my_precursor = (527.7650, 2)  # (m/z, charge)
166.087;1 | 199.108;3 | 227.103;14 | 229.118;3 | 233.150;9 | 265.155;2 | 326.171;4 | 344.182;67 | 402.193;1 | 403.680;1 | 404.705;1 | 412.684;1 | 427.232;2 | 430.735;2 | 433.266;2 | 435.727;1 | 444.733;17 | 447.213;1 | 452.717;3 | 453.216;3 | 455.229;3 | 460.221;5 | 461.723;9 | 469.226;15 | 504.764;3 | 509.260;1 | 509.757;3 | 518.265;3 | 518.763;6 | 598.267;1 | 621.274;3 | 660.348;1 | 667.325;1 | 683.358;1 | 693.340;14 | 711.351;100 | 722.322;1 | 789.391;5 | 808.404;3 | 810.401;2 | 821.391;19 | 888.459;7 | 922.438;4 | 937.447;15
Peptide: LMDHTIPEV
ID confidence: very strong
Modifications: none
Error: -1.0 ppm
Matched intensity: 70%
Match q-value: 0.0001
From protein: Syntenin-1 (SDCBP, O00560)
Organism: Homo sapiens
Precursor neutral mass: 1053.515 Da
Order not shown by the fragments: L1-M2, D3-T5
Explained peaks: int(PE-CO) = 199.108, int(PE) = 227.103, y2-H2O = 229.118, y3-H2O = 326.171, y3 = 344.182, b7^2 = 404.705, b8-H2O^2 = 460.221, b8^2 = 469.226, prec-H2O^2 = 518.763, b5 = 598.267, a6 = 683.358, b6-H2O = 693.340, b6 = 711.351, b7 = 808.404, y7 = 810.401, b8 = 937.447

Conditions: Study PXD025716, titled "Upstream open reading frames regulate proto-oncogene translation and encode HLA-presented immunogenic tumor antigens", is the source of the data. The sample under study is from Homo sapiens. Sample details: material: CD34-enriched hematopoietic progenitor cells from mobilized blood; clinical group: benign (no hematological malignancy); extract: HLA class I peptides (W6/32 immunoaffinity); method: nano-LC-MS/MS, Orbitrap Fusion Lumos, CID, positive. Undigested sample; no protease applied. Fragmented using CID.